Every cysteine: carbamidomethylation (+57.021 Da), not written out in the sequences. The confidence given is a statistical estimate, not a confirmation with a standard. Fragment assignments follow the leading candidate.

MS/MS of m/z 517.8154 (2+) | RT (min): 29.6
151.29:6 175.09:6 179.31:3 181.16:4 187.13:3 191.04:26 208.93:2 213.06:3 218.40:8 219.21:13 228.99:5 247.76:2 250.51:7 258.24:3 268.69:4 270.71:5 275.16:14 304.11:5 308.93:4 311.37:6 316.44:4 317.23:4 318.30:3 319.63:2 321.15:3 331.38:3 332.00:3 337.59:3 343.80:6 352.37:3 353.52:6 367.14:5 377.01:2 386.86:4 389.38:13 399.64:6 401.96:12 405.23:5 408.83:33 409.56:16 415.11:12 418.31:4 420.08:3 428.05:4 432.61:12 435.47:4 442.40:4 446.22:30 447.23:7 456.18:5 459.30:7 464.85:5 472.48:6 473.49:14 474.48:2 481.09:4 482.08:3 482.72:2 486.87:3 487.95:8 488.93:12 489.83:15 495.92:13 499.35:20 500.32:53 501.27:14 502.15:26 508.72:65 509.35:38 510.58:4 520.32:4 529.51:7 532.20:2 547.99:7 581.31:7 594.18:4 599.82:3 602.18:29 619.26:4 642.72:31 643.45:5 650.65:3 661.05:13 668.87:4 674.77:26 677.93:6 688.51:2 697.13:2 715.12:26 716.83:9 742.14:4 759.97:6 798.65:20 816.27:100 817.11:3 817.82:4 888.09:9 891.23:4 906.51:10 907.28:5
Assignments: y7 816.27; precursor-H2O^2 508.72; y7^2 408.83; y5 602.18; a2 191.04; y6 715.12; y2 275.16; b6 661.05; b4-H2O 415.11; b8 888.09; b5 547.99; b7-H2O 742.14; y7 13C 817.11
What it could be:
1. AFTLDIVKK | very strong
PTMs: none; Share of listed intensity explained: 33%; Bonds covered: 7 of 8; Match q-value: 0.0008; Protein: Ribonucleoside-triphosphate reductase class III catalytic subunit (C8U37_11194, A0A2T5IJN1); Protein positions: 541-549; Observed mass: 1033.616 Da; Order not shown by the fragments: A1-F2

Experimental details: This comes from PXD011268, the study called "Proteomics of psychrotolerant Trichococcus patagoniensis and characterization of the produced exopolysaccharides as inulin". Sample origin: Trichococcus patagoniensis. Sample details: strain: DSM 18806T; material: cells; treatment: growth at 30 °C; extract: French press lysate, in-gel tryptic digest; fraction: gel slice a. Peptides were produced with trypsin as the protease. The mass spectrometer used was LTQ Orbitrap, with CID as the fragmentation method. The fragment scans are low resolution (about ±0.5 m/z).